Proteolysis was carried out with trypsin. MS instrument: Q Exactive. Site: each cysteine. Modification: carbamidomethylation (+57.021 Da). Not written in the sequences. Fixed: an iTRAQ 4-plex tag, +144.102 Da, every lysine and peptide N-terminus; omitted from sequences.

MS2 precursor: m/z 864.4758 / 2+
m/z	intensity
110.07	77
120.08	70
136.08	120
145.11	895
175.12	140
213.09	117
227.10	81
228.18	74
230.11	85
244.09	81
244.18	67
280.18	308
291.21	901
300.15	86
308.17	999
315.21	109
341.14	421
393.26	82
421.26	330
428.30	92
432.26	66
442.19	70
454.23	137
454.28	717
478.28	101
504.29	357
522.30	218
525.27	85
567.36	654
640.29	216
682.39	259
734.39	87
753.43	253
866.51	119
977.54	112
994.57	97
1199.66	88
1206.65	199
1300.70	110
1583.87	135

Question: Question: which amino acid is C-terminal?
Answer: Lysine, written K.

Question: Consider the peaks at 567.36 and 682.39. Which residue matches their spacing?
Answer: The residue mass of aspartate (D) is 115.03, which matches the gap of 115.03.

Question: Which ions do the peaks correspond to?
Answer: 136.08 -> Y immonium, 145.11 -> intact tag, 213.09 -> internal PD, 244.09 -> internal DQ, 280.18 -> a1, 291.21 -> y1, 300.15 -> internal LAD, 308.17 -> b1, 341.14 -> internal PDQ, 393.26 -> a2, 421.26 -> b2, 442.19 -> internal TPDQ, 454.23 -> internal PDQL, 454.28 -> y2, 504.29 -> b3-H2O, 522.30 -> b3, 525.27 -> internal PDQLA, 567.36 -> y3, 640.29 -> internal PDQLAD, 682.39 -> y4, 734.39 -> b5, 753.43 -> y5, 866.51 -> y6, 977.54 -> y7-NH3, 994.57 -> y7, 1206.65 -> y9

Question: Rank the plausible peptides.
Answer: YITPDQLADLYK (0.99)

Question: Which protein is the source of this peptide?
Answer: Alpha-enolase (Eno1, P17182), residues 270 to 281.

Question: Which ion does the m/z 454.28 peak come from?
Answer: At m/z 454.28 the ion is y2, which denotes the last 2 residues (YK), charge 1+.